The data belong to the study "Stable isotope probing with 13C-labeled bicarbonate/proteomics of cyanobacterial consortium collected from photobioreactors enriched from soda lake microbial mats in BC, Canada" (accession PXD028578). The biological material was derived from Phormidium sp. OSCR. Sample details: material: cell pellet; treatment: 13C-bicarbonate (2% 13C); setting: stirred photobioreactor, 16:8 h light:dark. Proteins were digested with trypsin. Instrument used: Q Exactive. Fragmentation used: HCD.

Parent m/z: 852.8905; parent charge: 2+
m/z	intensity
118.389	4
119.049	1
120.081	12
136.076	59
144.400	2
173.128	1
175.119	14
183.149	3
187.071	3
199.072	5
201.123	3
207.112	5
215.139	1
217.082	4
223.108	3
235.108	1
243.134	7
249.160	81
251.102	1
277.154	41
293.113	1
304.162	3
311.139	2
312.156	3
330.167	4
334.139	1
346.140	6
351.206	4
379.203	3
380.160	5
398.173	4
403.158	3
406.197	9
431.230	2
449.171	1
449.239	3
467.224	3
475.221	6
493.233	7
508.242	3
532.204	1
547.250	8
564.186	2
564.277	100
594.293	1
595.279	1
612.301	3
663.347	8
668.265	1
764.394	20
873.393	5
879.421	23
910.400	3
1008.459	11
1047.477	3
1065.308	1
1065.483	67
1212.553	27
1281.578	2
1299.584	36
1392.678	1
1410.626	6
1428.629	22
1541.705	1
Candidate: YLESFGEDTVPYER, almost certain, 99%
Elemental formula: C77H109N17O27
Mass error: -0.8 ppm
Measured neutral mass: 1703.766 Da
Assignments: 175.119 [y1], 304.162 [y2], 467.224 [y3], 564.277 [y4], 663.347 [y5], 764.394 [y6], 879.421 [y7], 1008.459 [y8], 1065.483 [y9], 1212.553 [y10], 1299.584 [y11], 1428.629 [y12], 1541.705 [y13], 277.154 [b2], 406.197 [b3], 493.233 [b4], 547.250 [y4-NH3], 1047.477 [y9-H2O], 1281.578 [y11-H2O], 1410.626 [y12-H2O], 475.221 [b4-H2O], 249.160 [a2], 173.128 [internal TV-CO], 187.071 [internal GE], 199.072 [internal ES-H2O], 201.123 [internal TV], 207.112 [internal SF-CO], 215.139 [internal LE-CO], 217.082 [internal ES], 235.108 [internal SF], 243.134 [internal LE], 293.113 [internal YE], 312.156 [internal LES-H2O], 330.167 [internal LES], 334.139 [internal FGE], 120.081 [imm. F], 136.076 [imm. Y]